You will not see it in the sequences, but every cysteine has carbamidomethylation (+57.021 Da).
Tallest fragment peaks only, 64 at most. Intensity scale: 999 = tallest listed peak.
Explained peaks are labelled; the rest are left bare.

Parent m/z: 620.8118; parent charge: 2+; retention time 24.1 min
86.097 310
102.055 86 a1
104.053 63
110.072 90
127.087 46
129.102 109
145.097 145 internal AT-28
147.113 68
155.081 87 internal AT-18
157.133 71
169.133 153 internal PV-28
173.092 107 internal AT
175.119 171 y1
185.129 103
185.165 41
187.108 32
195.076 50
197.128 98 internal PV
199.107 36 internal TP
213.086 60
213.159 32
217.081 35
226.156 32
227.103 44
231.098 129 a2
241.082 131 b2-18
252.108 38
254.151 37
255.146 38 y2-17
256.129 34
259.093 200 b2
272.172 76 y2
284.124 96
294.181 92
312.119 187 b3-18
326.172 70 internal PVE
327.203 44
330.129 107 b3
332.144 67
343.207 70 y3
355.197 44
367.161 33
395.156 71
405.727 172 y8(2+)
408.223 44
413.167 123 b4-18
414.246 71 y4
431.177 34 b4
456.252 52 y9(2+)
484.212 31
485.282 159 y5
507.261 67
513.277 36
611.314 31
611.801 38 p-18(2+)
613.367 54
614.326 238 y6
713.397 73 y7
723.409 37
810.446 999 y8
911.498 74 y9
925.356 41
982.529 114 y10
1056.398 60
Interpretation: EEATPVEAAAPR, probability 0.99
Modifications: none; Elemental formula: C52H85N15O20; Theoretical neutral mass: 1239.6095 Da; Matched intensity: 65%; Bond coverage: 10 of 11; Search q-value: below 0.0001; Organism: Myxococcus xanthus; Precursor neutral mass: 1239.609 Da; Order taken from the database: none

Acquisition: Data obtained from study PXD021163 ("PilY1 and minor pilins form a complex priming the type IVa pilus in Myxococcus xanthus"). The specimen is from Myxococcus xanthus DK 1622. Sample conditions: strain: DK1622 derivative. Digested with trypsin. Measurements were performed with Q Exactive as the instrument.